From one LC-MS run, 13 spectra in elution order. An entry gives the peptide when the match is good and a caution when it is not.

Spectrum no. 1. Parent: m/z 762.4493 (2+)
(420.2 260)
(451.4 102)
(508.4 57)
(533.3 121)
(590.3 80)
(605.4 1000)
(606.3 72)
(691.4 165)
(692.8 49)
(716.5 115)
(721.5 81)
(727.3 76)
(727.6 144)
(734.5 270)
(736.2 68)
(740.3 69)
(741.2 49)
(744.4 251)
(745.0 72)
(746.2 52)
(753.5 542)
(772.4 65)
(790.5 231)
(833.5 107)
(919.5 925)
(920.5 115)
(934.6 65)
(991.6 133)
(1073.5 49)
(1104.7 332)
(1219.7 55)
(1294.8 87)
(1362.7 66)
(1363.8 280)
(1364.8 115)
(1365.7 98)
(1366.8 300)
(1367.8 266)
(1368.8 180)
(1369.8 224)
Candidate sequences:
1. [+304.2071]-DLGTVEPGK[+304.2071] [0.99]
Molecular formula: C55[13C]14H116N12[15N]4O21; Precursor error: -0.8 ppm; Organism: Streptomyces formicae; Order taken from the database: none
Marked peaks:
b1	420.2
y1	451.4
y2	508.4
b2	533.3
b3	590.3
y3	605.4
y3 isotope	606.3
b4	691.4
y4-H2O	716.5
y4	734.5
parent-H2O(2+)	753.5
b5-H2O	772.4
b5	790.5
y5	833.5
b6	919.5
b6 isotope	920.5
y6	934.6
y7	991.6
b8	1073.5
y8	1104.7

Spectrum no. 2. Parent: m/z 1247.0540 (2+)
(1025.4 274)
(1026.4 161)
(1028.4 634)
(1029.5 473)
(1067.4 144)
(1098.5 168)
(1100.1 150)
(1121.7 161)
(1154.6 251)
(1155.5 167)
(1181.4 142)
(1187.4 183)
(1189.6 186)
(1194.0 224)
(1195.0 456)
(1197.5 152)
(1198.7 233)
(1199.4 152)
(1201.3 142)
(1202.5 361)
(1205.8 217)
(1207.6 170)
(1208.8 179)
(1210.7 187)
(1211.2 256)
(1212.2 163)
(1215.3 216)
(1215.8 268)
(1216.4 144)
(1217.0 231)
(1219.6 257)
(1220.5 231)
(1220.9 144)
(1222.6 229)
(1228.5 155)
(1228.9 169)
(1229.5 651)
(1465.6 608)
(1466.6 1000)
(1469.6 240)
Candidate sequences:
1. [+304.2071]-C[+57.0215]WVC[+57.0215]DEPVDPDESVNDPR [0.60]
2. something else [0.40]
Marked peaks:
b5	1025.4
b5 isotope	1026.4
y9	1028.4
y9 isotope	1029.5
b6	1154.6
b6 isotope	1155.5
b9	1465.6

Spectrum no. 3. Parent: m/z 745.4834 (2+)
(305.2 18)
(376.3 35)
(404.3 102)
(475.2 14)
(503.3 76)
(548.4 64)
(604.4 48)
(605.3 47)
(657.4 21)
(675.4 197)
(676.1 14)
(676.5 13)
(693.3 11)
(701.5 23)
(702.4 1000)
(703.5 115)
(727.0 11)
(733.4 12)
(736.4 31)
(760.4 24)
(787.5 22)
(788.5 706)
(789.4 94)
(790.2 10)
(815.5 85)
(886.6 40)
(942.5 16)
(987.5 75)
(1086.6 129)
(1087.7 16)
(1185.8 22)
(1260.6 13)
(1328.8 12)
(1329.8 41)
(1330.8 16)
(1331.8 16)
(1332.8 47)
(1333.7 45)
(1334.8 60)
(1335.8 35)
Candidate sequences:
1. [+304.2071]-VVTAIPGPK[+304.2071] [0.99]
Molecular formula: C57[13C]14H122N12[15N]4O17; Precursor error: -0.2 ppm; Order taken from the database: P6-G7, P8-K9
Marked peaks:
a1	376.3
b1	404.3
b2	503.3
y2	548.4
b3	604.4
b4-H2O	657.4
b4	675.4
y4	702.4
y4 isotope	703.5
parent-H2O(2+)	736.4
a5	760.4
b5	788.5
b5 isotope	789.4
y5	815.5
y6	886.6
y7	987.5
y8	1086.6
y8 isotope	1087.7

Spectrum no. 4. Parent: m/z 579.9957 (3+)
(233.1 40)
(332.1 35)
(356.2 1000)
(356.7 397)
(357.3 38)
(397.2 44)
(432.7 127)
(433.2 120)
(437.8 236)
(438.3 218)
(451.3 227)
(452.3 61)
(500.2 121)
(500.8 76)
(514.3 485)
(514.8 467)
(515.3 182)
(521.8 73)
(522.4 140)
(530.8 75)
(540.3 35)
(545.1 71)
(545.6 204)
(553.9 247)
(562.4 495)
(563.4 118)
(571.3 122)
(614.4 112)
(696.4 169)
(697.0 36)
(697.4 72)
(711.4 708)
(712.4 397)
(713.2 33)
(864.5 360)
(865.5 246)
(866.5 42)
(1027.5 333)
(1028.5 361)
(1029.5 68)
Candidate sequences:
1. [+304.2071]-DLYPAYPYK[+304.2071] [0.99]
Molecular formula: C72[13C]14H126N12[15N]4O21; Precursor error: +1.0 ppm; Organism: Streptomyces formicae; Order taken from the database: D1-Y3
Marked peaks:
y3(2+)	356.2
b4(2+)	397.2
b5(2+)	432.7
y4(2+)	437.8
y1	451.3
y1 isotope	452.3
b6(2+)	514.3
y6(2+)	521.8
b7-H2O(2+)	553.9
y2	614.4
b3	696.4
y3	711.4
y3 isotope	712.4
b5	864.5
b5 isotope	865.5
b6	1027.5

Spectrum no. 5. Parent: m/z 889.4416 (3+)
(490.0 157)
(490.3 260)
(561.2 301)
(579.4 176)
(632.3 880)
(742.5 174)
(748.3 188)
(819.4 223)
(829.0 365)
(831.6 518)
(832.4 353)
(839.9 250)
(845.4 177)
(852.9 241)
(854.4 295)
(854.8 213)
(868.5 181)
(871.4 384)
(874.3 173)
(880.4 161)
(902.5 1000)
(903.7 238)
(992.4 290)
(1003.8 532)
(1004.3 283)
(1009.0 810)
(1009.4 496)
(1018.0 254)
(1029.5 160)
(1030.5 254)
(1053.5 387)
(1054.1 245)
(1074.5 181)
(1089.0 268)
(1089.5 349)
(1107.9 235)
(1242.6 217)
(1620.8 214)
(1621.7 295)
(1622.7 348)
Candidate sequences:
1. [+304.2071]-AVAATIAPC[+57.0215]EGESLC[+57.0215]TVAADAER [0.90]
Molecular formula: C104[13C]7H185N29[15N]2O40S2; Precursor error: +0.7 ppm; Organism: Streptomyces formicae; Order taken from the database: A1-I6, P8-L14, T16-V17, D20-R23
Marked peaks:
y4	490.3
y5	561.2
y6	632.3
b14-H2O(2+)	829.0
b6	831.6
y8	832.4
y16-NH3(2+) or y16-H2O(2+)	874.3
b7	902.5
b7 isotope	903.7
y9	992.4
b17-H2O(2+)	1009.0
b17(2+)	1018.0
b18(2+)	1053.5
b19(2+)	1089.5

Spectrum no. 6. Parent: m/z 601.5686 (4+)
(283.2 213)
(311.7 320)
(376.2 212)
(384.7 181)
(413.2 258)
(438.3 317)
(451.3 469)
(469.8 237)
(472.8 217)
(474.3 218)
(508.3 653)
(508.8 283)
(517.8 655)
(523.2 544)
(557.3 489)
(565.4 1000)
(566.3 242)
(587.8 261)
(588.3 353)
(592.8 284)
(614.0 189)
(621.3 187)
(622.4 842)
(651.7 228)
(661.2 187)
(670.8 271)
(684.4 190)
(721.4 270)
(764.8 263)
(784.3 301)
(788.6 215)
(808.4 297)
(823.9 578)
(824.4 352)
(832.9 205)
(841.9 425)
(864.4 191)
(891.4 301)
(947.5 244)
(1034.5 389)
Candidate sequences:
1. [+304.2071]-APDSLSSTEEFVDVGGGK[+304.2071] [0.99]
Molecular formula: C92[13C]14H169N21[15N]4O37; Precursor error: -0.4 ppm; Organism: Streptomyces formicae; Order taken from the database: P2-D3, S4-L5, S7-T8, F11-V12
Marked peaks:
y3(2+)	283.2
y4(2+)	311.7
b1	376.2
y1	451.3
y2	508.3
y3	565.4
y3 isotope	566.3
b9-H2O(2+)	587.8
b3	588.3
y4	622.4
b10(2+)	661.2
y10(2+)	670.8
y5 or y11(2+)	721.4
y12(2+)	764.8
b12(2+)	784.3
b5	788.6
y13(2+)	808.4
b13-H2O(2+)	832.9
b13(2+)	841.9
b14(2+)	891.4

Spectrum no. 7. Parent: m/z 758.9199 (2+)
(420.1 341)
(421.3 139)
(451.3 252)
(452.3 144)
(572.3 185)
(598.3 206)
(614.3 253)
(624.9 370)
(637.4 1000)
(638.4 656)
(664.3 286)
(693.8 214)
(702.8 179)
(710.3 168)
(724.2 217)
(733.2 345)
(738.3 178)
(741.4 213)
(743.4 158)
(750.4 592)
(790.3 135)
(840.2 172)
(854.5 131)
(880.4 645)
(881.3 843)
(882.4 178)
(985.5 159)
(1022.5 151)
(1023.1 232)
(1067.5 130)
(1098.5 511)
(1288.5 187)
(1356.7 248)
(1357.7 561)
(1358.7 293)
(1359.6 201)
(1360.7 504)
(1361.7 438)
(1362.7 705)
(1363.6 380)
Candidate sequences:
1. [+304.2071]-DLMTDWK[+304.2071] [0.95]
Molecular formula: C56[13C]14H111N11[15N]4O19S; Precursor error: +0.0 ppm; Organism: Streptomyces formicae; Order taken from the database: L2-M3, T4-D5
Marked peaks:
b1	420.1
y1	451.3
y2	637.4
b3	664.3
parent-H2O(2+)	750.4
b5	880.4

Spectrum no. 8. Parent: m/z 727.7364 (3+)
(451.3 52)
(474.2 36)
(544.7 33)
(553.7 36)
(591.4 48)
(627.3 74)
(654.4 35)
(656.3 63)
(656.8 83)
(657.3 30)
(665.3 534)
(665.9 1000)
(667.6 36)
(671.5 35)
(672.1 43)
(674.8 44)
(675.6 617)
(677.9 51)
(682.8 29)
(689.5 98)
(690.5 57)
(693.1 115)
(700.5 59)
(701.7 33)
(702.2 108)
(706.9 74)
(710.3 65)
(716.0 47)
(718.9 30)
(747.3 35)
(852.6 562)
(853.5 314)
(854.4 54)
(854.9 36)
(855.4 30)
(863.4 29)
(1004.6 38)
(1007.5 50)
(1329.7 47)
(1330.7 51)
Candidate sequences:
1. [+304.2071]-ATVLYPPTM[+15.9949]AASAIDLAR [0.60]
2. something else [0.40]
Marked peaks:
y4	474.2
y13-NH3(2+) or y13-H2O(2+)	656.8
y13(2+)	665.3
b4-H2O	671.5
b4	689.5
b4 isotope	690.5
b11(2+)	718.9
b5	852.6
b5 isotope	853.5
y13	1329.7

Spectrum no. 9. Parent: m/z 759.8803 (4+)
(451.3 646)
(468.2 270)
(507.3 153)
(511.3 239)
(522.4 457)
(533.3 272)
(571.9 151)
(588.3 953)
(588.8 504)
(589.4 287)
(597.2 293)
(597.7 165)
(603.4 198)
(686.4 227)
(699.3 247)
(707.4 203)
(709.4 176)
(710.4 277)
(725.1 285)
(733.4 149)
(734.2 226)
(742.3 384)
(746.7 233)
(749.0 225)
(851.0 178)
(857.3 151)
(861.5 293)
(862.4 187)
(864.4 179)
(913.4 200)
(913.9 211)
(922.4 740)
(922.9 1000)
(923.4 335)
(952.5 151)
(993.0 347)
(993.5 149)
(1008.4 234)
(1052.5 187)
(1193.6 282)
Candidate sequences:
1. [+304.2071]-GVQGTNC[+57.0215]TAPDTDFWFPGASTAK[+304.2071] [0.90]
Molecular formula: C122[13C]14H204N30[15N]4O42S; Precursor error: -0.8 ppm; Organism: Streptomyces formicae; Order taken from the database: G1-N6, T8-A9, P10-F16, P17-A19, S20-T21
Marked peaks:
y1	451.3
y7(2+)	468.2
y2	522.4
y4	710.4
b6	861.5
b6 isotope	862.4
y14-H2O(2+)	913.4
y14(2+)	922.9
a7	993.5
y16(2+)	1008.4
b9	1193.6

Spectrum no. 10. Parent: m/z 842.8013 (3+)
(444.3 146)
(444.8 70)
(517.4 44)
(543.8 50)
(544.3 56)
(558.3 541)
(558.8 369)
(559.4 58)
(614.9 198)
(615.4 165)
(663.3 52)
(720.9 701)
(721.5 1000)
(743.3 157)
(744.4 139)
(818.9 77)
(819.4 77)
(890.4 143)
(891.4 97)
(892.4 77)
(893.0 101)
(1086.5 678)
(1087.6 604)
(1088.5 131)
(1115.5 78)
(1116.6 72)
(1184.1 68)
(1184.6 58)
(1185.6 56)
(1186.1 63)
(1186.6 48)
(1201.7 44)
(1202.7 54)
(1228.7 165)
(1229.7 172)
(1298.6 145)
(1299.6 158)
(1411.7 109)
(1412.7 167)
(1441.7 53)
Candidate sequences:
1. [+304.2071]-RPLTDLDLPDPVFPEGVSVR [0.90]
Molecular formula: C108[13C]7H185N27[15N]2O34; Precursor error: +0.3 ppm; Organism: Streptomyces formicae; Order taken from the database: R1-P2, L3-D5, L6-D7, P11-V12, P14-E15, G16-R20
Marked peaks:
b5(2+)	444.3
y5	517.4
y10(2+)	543.8
b2	558.3
b7(2+)	558.8
b8(2+)	614.9
b9(2+)	663.3
b10(2+)	720.9
y7	743.3
b12(2+)	818.9
y8	890.4
y8 isotope	891.4
b13(2+)	893.0
y10	1086.5
b7	1115.5
y11	1201.7
b8	1228.7
y12	1298.6
y13	1411.7
a10	1412.7

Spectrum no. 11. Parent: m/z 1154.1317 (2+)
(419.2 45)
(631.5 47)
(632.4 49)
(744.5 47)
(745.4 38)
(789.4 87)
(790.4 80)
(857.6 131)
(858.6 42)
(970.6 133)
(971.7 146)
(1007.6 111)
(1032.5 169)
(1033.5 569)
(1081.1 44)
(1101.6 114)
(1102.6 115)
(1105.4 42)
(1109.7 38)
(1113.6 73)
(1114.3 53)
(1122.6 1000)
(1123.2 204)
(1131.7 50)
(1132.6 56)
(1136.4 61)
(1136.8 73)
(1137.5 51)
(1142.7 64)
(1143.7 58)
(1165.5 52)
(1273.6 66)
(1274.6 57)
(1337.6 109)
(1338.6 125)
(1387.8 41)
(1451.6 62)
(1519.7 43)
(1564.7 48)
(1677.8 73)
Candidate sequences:
1. [+304.2071]-NVILLIGDGM[+15.9949]GDSEITLAR [0.90]
Molecular formula: C93[13C]7H172N24[15N]2O33S; Precursor error: +0.5 ppm; Organism: Streptomyces formicae; Order taken from the database: V2-I3, G7-D8, G9-D12, S13-R19
Marked peaks:
b1	419.2
b3	631.5
b4	744.5
y7	789.4
b5	857.6
b5 isotope	858.6
b6	970.6
b8	1142.7
b8 isotope	1143.7
y11	1165.5
y13	1337.6

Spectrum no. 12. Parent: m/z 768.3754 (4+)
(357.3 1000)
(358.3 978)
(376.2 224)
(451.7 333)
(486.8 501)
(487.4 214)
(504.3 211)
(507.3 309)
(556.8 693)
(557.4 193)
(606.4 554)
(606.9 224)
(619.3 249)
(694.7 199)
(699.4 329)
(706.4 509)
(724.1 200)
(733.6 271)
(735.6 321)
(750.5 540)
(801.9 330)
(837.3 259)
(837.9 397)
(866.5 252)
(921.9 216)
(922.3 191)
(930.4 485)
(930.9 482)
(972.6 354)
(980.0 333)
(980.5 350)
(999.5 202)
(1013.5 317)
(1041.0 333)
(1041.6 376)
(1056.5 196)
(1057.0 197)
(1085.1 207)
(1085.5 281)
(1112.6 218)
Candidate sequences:
1. [+304.2071]-EFDLGFVVWAEDRENGPVSDGGSQR [0.99]
Molecular formula: C128[13C]7H201N35[15N]2O45; Precursor error: -0.9 ppm; Organism: Streptomyces formicae; Order taken from the database: E1-G5, E11-E14, N15-G16, P17-V18, G21-R25
Marked peaks:
y9(2+)	451.7
y5-NH3	487.4
y5	504.3
y6	619.3
y7	706.4
y15(2+)	801.9
y16(2+)	837.9
b5	866.5
y17(2+)	930.4
y18(2+)	980.0
b14(2+)	999.5
b6	1013.5
b15(2+) or y11-NH3	1056.5
b16(2+)	1085.5
b7	1112.6

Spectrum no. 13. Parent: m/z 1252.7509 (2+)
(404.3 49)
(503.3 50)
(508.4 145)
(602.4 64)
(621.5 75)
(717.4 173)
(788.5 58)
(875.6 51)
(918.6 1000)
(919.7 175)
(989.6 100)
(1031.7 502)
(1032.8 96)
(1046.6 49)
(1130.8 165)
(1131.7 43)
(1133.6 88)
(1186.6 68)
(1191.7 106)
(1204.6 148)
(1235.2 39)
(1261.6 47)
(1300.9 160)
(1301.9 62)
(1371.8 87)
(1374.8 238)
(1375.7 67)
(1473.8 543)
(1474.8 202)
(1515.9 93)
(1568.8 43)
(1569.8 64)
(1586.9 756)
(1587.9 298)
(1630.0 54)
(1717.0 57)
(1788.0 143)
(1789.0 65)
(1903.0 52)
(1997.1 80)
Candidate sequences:
1. [+304.2071]-VVVDASNGSAGLVLPSLLGK[+304.2071] [0.99]
Molecular formula: C100[13C]14H196N24[15N]4O33; Precursor error: +0.1 ppm; Organism: Streptomyces formicae; Order taken from the database: P15-L17, G19-K20
Marked peaks:
b1	404.3
b2	503.3
y2	508.4
b3	602.4
y3	621.5
b4	717.4
b5	788.5
b6	875.6
y6	918.6
y6 isotope	919.7
b7	989.6
y7	1031.7
y7 isotope	1032.8
b8	1046.6
y8	1130.8
y8 isotope	1131.7
b9	1133.6
b10-H2O	1186.6
b10	1204.6
b11	1261.6
y10	1300.9
y10 isotope	1301.9
y11	1371.8
b12	1374.8
b12 isotope	1375.7
b13	1473.8
b13 isotope	1474.8
y13	1515.9
b14-H2O	1568.8
b14-NH3	1569.8
b14	1586.9
b14 isotope	1587.9
y14	1630.0
y15	1717.0
y16	1788.0
y16 isotope	1789.0
y17	1903.0
b18	1997.1

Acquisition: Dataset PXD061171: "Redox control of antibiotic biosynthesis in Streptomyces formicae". Sample origin: Streptomyces formicae. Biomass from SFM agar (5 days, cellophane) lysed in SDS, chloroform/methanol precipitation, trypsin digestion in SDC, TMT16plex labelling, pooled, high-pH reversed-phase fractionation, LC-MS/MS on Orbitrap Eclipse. Recorded for this sample: material: whole-cell biomass; medium: SFM agar; time: 5 days growth. Proteolysis: trypsin. The instrument in this experiment was Orbitrap Eclipse; ions were fragmented by CID. MS2 resolution: low (0.5 m/z tolerance).